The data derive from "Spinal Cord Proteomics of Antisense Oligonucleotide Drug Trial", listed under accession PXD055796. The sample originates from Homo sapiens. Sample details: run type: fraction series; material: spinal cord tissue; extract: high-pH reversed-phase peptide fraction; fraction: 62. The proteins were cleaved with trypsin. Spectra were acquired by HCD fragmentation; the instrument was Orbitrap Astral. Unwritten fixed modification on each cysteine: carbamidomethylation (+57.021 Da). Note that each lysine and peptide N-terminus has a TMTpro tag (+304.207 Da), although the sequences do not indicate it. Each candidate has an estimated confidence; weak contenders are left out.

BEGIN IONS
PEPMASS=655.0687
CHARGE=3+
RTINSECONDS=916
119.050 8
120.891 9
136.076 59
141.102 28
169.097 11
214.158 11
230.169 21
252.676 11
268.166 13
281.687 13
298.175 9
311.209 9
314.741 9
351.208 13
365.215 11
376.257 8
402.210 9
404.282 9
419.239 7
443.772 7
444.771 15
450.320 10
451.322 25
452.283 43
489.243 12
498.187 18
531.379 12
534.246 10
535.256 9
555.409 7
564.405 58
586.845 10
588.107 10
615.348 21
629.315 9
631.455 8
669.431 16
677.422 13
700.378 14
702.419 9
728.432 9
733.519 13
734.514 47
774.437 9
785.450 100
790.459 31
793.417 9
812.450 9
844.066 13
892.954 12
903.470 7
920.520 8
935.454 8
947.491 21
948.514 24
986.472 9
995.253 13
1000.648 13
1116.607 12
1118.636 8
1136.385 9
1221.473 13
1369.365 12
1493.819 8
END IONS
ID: FYLGYPALGLLK, probability 99%
PTMs: only the fixed ones
Chemical formula: C85[13C]14H153N15[15N]4O21
Share of listed intensity explained: 40%
Backbone bonds with an ion: 9 of 11
Measured neutral mass: 1962.184 Da
Order not fixed by the main ion series: P6-A7, G9-L10
Peak assignments: 136.08 [imm. Y] | 451.32 [y1] | 452.28 [b1] | 564.41 [y2] | 615.35 [b2] | 728.43 [b3] | 734.51 [y4] | 785.45 [b4] | 920.52 [a5] | 948.51 [b5] | 1116.61 [b7]